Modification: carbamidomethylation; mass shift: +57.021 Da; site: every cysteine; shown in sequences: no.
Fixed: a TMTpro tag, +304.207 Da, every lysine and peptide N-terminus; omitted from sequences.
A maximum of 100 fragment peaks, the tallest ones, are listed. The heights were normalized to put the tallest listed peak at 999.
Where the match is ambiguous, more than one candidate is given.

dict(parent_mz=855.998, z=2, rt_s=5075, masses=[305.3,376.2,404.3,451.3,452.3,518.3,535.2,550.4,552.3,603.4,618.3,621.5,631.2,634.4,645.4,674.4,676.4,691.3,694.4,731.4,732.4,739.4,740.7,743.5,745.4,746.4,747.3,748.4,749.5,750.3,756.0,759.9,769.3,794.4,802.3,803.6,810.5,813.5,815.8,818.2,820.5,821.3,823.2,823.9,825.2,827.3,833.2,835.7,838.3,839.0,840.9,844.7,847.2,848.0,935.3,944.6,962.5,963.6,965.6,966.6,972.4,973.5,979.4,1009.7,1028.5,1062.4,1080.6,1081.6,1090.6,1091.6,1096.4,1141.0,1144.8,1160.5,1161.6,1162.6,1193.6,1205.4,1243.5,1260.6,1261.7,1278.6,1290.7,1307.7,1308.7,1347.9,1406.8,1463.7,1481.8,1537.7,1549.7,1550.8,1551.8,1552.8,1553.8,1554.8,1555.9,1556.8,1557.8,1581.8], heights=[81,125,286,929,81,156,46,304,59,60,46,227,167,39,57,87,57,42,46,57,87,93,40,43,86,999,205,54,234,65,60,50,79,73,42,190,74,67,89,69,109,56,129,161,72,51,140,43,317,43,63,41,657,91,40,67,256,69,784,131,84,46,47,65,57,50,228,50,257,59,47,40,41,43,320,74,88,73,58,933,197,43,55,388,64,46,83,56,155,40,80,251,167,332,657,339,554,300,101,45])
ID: VNLDSEQAVK, probability 0.99
PTMs: only the fixed ones
Theoretical neutral mass: 1709.9809 Da
Explained intensity: 54%
Fragment ions:
  376.2 a1
  404.3 b1
  451.3 y1
  452.3 y1 isotope
  518.3 b2
  550.4 y2
  621.5 y3
  731.4 y4-18
  732.4 y4-17
  746.4 b4
  747.3 b4 isotope
  749.5 y4
  750.3 y4 isotope
  847.2 prec-18^2+
  944.6 b6-18
  962.5 b6
  963.6 b6 isotope
  965.6 y6
  966.6 y6 isotope
  1080.6 y7
  1081.6 y7 isotope
  1090.6 b7
  1091.6 b7 isotope
  1161.6 b8
  1162.6 b8 isotope
  1193.6 y8
  1260.6 b9
  1261.7 b9 isotope
  1290.7 y9-17
  1307.7 y9
  1308.7 y9 isotope

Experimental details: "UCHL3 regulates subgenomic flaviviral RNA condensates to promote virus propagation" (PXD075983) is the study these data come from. Sample species: Homo sapiens. Sample conditions: strain: HEK293; material: streptavidin pulldown of cell lysate; extract: biotinylated proteins (BASU proximity labelling, streptavidin enrichment); mixed conditions: ZIKV sfRNA-BoxB or control RNA motif, Zika virus or mock infection. The digest was prepared with trypsin. Peptides were fragmented with CID and the spectra were recorded on Q Exactive HF. Fragments were measured at unit resolution, so match them within 0.5 m/z.